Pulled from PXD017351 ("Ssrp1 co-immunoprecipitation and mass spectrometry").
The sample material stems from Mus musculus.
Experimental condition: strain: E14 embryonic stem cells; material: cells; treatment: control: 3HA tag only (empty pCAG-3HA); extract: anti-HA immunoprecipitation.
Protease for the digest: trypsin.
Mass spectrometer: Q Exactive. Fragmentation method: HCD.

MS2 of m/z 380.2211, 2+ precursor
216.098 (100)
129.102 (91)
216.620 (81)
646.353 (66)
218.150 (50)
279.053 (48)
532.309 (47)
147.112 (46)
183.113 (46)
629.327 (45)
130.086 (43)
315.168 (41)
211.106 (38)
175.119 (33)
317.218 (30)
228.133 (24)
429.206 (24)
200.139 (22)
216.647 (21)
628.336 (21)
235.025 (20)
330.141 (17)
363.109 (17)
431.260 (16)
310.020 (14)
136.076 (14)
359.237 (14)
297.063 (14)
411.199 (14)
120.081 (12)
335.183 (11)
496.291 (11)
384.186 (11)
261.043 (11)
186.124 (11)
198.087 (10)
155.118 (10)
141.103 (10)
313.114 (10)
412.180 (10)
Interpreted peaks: 147.112 (y1) | 218.150 (y2) | 317.218 (y3) | 431.260 (y4) | 532.309 (y5) | 646.353 (y6) | 228.133 (b2) | 129.102 (y1-H2O) | 130.086 (y1-NH3) | 628.336 (y6-H2O) | 629.327 (y6-NH3) | 315.168 (y6-NH3^2) | 211.106 (b2-NH3) | 200.139 (a2) | 198.087 (NT-H2O internal) | 216.098 (NT internal) | 330.141 (NTN internal) | 429.206 (NTNV internal)
Proposed sequence: LNTNVAK (0.99)
Elemental formula: C32H58N10O11
Calculated mass: 758.4287 Da
Mass error: -1.3 ppm
Explained intensity: 62%